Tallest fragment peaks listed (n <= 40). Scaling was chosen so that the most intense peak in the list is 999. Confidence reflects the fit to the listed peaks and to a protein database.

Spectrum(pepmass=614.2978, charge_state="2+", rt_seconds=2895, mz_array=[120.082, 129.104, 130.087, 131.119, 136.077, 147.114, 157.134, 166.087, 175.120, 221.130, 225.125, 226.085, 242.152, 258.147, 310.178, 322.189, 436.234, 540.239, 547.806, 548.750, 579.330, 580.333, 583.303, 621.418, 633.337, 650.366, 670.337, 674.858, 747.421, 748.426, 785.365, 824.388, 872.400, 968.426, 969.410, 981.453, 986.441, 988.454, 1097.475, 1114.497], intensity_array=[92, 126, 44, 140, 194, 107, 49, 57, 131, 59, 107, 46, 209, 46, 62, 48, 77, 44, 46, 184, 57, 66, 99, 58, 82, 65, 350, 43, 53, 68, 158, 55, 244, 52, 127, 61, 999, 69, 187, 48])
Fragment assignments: y1 +R = 175.120, y2 +F = 322.189, y3 +N = 436.234, y4 +F = 583.303, y5 +S = 670.337, y6 +D = 785.365, y7 +S = 872.400, y8 +N = 986.441, y9 +Q = 1114.497, b2 +IQ = 242.152, y8-H2O = 968.426, y8-NH3 = 969.410, y9-NH3 = 1097.475, y9-H2O 2+ = 548.750, b2-NH3 = 225.125, immonium F = 120.082
Call: IQNSDSFNFR 99%
PTMs: none | Calculated monoisotopic mass: 1226.5680 Da | Explained intensity: 65%

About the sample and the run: The protease here was trypsin. For these measurements the instrument was Orbitrap Fusion Lumos and fragmentation was done by HCD.